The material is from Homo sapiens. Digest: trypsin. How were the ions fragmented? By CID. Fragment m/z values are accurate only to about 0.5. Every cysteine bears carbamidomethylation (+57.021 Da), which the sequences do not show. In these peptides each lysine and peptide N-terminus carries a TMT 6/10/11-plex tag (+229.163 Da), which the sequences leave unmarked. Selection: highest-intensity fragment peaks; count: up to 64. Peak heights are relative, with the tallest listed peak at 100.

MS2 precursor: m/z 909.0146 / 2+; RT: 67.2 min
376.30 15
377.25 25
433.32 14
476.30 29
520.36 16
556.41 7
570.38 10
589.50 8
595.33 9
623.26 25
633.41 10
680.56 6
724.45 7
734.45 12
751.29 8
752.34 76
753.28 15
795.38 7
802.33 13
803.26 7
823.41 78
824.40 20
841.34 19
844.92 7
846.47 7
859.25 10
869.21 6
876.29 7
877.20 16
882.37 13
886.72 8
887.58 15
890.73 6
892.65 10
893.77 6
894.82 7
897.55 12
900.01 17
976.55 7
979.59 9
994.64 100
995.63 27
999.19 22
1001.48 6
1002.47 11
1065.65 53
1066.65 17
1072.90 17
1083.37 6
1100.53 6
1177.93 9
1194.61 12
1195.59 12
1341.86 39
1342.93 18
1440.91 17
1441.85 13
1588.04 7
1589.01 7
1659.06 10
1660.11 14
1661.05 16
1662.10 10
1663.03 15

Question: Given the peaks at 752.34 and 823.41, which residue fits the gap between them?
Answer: The two peaks differ by 71.07; this matches alanine (A), residue mass 71.04.

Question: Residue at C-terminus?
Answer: Lysine, K.

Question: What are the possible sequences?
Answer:
- FVFEAPYTLSGK - 99%

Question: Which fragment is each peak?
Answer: y7 = 994.64; b5 = 823.41; b4 = 752.34; y8 = 1065.65; y10 = 1341.86; b2 = 476.30; y7 iso1 = 995.63; b1 = 377.25; b3 = 623.26; b5 iso1 = 824.40; y10 iso1 = 1342.93; prec-H2O^2 = 900.01; y8 iso1 = 1066.65; y11 = 1440.91; y3 = 520.36; b4 iso1 = 753.28; y1 = 376.30; y2 = 433.32; y9 = 1194.61; y5 or b4-H2O = 734.45; y6 = 897.55; y4 = 633.41; a3 = 595.33; y7-H2O = 976.55; a5 = 795.38; a4 = 724.45